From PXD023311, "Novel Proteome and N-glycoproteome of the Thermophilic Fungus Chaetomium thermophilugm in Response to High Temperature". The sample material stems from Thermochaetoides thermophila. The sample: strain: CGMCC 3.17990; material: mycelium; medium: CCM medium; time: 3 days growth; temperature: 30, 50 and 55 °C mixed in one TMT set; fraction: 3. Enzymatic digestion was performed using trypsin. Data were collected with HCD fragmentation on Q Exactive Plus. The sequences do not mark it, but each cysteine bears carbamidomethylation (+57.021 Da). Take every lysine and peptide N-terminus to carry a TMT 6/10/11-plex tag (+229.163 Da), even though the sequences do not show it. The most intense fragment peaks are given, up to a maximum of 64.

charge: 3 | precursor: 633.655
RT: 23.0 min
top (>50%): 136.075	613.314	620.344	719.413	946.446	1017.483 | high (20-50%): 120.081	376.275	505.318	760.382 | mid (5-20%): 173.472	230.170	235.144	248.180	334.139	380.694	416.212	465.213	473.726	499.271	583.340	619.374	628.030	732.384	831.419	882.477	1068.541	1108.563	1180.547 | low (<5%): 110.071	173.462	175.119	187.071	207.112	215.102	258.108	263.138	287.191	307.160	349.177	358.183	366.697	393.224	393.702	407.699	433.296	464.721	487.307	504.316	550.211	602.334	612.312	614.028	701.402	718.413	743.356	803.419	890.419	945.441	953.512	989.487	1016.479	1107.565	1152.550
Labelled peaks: y1 376.28; y2 505.32; y3 620.34; y4 719.41; y5 882.48; y6 953.51; y7 1068.54; b1 287.19; b3 499.27; b4 613.31; b5 760.38; b6 831.42; b7 946.45; b8 1017.48; b9 1180.55; y2-H2O 487.31; y3-H2O 602.33; y4-H2O 701.40; b5-NH3 743.36; a5 732.38; a6 803.42; a8 989.49; a9 1152.55; internal-AD 187.07; internal-VD 215.10; internal-YV-CO 235.14; internal-ADA 258.11; internal-YV 263.14; internal-FAD 334.14; imm(F) 120.08; imm(Y) 136.08; tag ion 230.17
Candidate peptides:
- GPDNFADAYVDEK - 99%
Molecular formula: C79[13C]8H129N17[15N]2O28
Calculated mass: 1897.9464 Da
Cleavages seen: 11 of 12
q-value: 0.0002
From protein: Nucleolar essential protein 1 (CTHT_0048280, G0SAY9)
Species: Chaetomium thermophilum
Stretches of unproven order: P2-D3